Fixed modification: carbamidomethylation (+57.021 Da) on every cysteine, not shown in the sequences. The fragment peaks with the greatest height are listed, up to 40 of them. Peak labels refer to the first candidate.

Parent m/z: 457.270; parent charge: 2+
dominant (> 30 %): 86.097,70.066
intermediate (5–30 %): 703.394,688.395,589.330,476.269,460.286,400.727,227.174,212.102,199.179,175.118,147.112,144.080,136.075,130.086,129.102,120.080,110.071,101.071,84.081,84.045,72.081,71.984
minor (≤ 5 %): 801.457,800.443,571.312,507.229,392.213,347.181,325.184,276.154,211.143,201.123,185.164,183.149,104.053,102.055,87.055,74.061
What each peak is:
147.11 y1 +K
276.15 y2 +E
476.27 y4 +SL
703.39 y6 +NI
800.44 y7 +P
400.73 y7++
211.14 b2 +LP
325.18 b3 +N
129.10 y1-H2O
130.09 y1-NH3
392.21 y7-NH3++
183.15 a2
201.12 int IS
212.10 int PN
70.07 immonium P
84.05 immonium E-H2O
84.08 immonium K-NH3
86.10 immonium L/I
87.06 immonium N
102.06 immonium E
Likeliest peptide: LPNISLEK
Confidence in the match: secure
Runners-up: nothing close
Intensity explained: 61%; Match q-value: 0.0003; Protein match: Cation efflux system protein CzcA (czcA, A0A0K2GDU9); Location: 576-583; Species: Nitrospira moscoviensis

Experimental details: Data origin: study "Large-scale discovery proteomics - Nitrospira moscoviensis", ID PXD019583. The sample material stems from Nitrospira moscoviensis. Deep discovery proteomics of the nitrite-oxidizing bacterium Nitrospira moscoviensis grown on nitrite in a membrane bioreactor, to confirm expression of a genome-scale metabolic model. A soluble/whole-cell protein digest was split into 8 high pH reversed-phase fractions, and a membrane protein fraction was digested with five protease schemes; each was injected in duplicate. Peptides were produced with trypsin as the protease. The measurements were made on Q Exactive.